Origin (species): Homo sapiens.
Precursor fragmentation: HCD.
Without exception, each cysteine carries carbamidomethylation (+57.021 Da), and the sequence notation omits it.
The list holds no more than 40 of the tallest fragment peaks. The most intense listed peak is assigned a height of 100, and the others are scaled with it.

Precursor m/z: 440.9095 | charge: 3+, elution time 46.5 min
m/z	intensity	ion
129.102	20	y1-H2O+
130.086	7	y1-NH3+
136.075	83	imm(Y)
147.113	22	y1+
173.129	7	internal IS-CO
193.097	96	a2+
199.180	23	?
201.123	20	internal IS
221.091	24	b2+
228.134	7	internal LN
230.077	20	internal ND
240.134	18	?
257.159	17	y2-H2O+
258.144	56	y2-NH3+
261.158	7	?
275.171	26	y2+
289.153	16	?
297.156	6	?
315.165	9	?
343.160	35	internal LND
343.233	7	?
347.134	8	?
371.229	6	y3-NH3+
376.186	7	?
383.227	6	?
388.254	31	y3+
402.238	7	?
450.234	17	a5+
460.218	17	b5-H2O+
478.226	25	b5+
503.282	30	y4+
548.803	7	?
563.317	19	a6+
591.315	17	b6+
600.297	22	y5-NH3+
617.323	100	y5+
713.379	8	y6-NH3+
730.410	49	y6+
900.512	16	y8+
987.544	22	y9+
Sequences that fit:
#1 GYISGLLNDIQK - very high, 99%
Elemental formula: C59H97N15O19
Calculated mass: 1319.7085 Da
Precursor error: -1.4 ppm
Bond coverage: 10 of 11
From protein: Serine/threonine-protein kinase PAK 6 (PAK6, Q9NQU5)
Residues: 80-91
Species: Homo sapiens
Measured neutral mass: 1319.707 Da